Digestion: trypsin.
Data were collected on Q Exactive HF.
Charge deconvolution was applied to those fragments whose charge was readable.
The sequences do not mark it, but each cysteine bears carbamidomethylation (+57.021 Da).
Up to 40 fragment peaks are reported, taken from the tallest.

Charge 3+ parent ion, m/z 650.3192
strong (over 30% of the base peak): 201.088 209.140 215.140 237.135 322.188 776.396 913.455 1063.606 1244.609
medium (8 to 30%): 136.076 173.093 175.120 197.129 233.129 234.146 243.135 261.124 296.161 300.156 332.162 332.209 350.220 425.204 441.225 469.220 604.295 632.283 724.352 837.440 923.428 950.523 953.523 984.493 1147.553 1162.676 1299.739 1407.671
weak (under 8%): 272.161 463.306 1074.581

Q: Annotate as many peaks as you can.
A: 175.120 y1 +R; 322.188 y2 +F; 776.396 y6; 913.455 y7 +H; 984.493 y8 +A; 1147.553 y9 +Y; 1244.609 y10 +P; 1407.671 y11 +Y; 243.135 b2 +EL; 296.161 b3-H2O; 425.204 b4-H2O; 215.140 a2; 173.093 internal AE-CO; 201.088 internal AE; 233.129 internal YP-CO; 261.124 internal YP; 300.156 internal AEV; 332.162 internal PYA; 469.220 internal PYAH; 136.076 imm Y

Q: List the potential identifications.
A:
1) ELAEVYPYAHPELDFR, 0.99

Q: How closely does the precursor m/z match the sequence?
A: The mass error is -0.5 ppm, as the calculated m/z is 650.3195.

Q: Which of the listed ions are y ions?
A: y1, y2, y6, y7, y8, y9, y10 and y11.

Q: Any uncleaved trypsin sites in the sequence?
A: Missed cleavages: none.

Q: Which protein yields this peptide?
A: Endonuclease III (pdg, A0ABY3Z225), residues 197 to 212.